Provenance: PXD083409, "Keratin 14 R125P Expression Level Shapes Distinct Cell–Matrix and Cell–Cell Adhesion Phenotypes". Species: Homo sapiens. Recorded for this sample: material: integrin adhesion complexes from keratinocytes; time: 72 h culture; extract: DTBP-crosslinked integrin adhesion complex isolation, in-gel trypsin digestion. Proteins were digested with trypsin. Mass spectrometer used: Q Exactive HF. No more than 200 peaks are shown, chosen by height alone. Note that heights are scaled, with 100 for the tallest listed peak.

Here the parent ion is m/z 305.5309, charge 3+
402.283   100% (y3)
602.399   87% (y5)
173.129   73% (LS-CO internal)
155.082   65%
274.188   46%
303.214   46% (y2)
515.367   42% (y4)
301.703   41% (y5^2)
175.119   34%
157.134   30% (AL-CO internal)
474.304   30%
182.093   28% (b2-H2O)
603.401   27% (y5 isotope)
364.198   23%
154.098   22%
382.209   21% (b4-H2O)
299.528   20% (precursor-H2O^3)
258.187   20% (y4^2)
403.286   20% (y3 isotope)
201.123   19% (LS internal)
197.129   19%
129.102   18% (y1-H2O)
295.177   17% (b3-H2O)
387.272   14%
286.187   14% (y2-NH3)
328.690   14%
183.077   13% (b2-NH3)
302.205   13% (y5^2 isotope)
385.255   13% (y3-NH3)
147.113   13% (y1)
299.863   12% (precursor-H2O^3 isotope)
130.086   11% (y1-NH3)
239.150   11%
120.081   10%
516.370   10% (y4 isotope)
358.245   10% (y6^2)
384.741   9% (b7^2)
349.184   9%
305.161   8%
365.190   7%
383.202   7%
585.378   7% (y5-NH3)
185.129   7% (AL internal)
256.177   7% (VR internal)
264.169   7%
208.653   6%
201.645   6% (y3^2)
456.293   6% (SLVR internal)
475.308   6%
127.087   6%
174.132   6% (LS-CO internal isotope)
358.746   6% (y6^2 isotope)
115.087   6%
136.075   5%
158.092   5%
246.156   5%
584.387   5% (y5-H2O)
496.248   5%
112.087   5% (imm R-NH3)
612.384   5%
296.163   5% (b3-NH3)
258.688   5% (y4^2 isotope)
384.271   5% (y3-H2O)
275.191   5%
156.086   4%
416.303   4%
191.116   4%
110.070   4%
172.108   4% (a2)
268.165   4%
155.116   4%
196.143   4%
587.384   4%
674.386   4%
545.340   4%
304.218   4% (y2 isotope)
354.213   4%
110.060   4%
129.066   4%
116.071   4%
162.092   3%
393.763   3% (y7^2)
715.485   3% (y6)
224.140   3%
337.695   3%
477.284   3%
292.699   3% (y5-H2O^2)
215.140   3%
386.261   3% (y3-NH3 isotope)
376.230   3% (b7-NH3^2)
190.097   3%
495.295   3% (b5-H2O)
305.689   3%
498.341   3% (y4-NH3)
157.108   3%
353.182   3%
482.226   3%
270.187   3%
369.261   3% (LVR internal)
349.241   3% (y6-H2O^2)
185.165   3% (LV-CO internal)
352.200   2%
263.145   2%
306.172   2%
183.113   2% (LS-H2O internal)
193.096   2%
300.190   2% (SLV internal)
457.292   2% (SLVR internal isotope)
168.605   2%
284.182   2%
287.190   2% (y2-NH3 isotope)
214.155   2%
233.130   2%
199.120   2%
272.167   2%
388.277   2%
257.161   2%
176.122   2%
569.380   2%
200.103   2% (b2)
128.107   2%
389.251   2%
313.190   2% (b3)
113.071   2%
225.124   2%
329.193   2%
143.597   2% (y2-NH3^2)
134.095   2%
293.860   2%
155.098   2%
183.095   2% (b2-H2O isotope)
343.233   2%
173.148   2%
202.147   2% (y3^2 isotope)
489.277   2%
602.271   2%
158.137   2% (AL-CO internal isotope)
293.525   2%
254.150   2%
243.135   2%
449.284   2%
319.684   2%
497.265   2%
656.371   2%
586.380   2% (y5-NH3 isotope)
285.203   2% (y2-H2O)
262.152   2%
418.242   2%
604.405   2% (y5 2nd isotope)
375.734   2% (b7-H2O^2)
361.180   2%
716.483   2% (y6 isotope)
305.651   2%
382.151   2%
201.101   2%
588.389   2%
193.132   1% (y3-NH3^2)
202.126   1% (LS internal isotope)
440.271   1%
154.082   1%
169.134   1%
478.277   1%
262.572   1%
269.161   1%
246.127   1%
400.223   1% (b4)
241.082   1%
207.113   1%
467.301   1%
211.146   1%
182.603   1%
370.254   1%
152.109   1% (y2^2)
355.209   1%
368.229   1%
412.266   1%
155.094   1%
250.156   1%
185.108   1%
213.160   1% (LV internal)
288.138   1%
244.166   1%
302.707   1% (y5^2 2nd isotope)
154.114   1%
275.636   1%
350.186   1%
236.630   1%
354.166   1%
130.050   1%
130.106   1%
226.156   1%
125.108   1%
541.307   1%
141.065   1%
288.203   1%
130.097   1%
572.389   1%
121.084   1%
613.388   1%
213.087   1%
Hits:
* QALSLVRK [99%]
PTMs: none; Monoisotopic mass: 913.5709 Da; Explained intensity: 60%; Backbone bonds with an ion: 7 of 7; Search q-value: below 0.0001; Source protein: Laminin subunit gamma-2 (LAMC2, Q13753); Protein positions: 788-795; Protein's organism: Homo sapiens; Neutral mass: 913.571 Da